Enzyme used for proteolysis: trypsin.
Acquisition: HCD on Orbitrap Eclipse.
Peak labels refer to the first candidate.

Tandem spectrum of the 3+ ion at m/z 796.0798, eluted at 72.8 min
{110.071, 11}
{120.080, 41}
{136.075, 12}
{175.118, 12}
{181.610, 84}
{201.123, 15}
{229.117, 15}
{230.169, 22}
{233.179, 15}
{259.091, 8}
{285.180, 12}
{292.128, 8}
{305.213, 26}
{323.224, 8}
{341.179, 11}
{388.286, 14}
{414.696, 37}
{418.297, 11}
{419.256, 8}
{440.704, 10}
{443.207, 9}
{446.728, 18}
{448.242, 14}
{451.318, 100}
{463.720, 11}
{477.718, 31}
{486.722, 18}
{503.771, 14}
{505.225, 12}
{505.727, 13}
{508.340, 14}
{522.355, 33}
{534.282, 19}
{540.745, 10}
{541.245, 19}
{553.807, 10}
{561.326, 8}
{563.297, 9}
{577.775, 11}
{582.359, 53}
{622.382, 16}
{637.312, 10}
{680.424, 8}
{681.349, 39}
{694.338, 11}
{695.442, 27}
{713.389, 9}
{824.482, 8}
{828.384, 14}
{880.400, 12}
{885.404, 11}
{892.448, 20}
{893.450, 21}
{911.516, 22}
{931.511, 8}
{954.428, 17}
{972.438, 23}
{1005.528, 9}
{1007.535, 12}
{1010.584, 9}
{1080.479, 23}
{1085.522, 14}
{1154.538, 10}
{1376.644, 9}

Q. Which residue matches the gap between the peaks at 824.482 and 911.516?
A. The interval measures 87.034 and matches serine (S), residue mass 87.032.

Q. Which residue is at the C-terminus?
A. Lysine [K].

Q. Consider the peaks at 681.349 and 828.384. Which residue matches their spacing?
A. The spacing of 147.035 matches methionine (M) with oxidation, whose residue mass is 147.035.

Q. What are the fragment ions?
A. 451.318 is y1 +K[+304.2071], 582.359 is y2 +M, 695.442 is y3 +L, 824.482 is y4 +E, 911.516 is y5 +S, 1010.584 is y6 +V, 419.256 is b1 +[+304.2071]-N, 534.282 is b2 +D, 681.349 is b3 +F, 828.384 is b4 +M[+15.9949], 885.404 is b5 +G, 972.438 is b6 +S, 1085.522 is b7 +L, 1376.644 is b10 +SFG, 954.428 is b6-H2O, 1154.538 is b8-H2O, 292.128 is SFG internal, 120.080 is imm(F), 305.213 is tag ion

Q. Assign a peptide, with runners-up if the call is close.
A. [+304.2071]-NDFM[+15.9949]GSLSFGVSELMK[+304.2071]
Estimated confidence: firm
Other possibilities: none found

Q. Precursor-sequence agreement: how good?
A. theoretical_mz=796.0808; error=-1.2 ppm.